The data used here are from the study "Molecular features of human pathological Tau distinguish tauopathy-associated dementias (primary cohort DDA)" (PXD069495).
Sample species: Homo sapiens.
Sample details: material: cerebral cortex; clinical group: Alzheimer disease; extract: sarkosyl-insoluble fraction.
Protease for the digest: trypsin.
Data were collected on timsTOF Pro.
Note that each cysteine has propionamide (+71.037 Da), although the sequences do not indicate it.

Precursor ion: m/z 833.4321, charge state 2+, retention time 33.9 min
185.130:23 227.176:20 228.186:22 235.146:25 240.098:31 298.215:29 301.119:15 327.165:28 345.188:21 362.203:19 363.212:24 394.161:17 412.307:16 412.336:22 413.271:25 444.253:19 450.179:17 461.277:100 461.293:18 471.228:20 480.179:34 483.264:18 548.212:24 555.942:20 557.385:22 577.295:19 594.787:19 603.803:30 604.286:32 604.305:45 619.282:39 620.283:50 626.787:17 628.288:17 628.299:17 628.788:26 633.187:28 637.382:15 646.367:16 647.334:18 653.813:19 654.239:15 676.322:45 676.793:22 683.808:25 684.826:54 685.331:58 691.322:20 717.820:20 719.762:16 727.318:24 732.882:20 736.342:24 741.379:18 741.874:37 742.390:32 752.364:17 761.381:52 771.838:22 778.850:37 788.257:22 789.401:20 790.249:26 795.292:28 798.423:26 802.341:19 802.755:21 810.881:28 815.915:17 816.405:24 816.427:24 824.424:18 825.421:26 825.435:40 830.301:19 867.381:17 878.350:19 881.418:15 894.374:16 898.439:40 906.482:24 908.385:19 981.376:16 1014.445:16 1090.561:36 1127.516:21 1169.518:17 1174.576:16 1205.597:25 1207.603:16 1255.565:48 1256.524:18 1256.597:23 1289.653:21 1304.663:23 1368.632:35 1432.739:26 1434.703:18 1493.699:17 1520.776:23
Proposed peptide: ALLLQNDHNADVQSK [99%]
PTMs: none
Molecular formula: C70H116N22O25
Monoisotopic mass: 1664.8482 Da
Precursor error: +0.9 ppm
Share of listed intensity explained: 34%
Source protein: Ankyrin-2 (ANK2, Q01484)
Location: 209-223
Neutral mass: 1664.850 Da
Peptide ends: one end was not made by the enzyme
Peak annotations:
185.130 → b2
298.215 → b3
362.203 → y3
444.253 → y4-NH3
461.277 → y4
594.787 → b11-NH3^2
619.282 → y11-H2O^2
628.288 → y11^2
628.788 → y11^2 M+1
647.334 → y6
676.322 → y12-NH3^2
684.826 → y12^2
685.331 → y12^2 M+1
741.379 → y13^2
761.381 → y7
789.401 → y14-NH3^2
824.424 → precursor-H2O^2
881.418 → y8-NH3
898.439 → y8
1090.561 → b10
1127.516 → y10
1205.597 → b11
1255.565 → y11
1304.663 → b12
1368.632 → y12
1432.739 → b13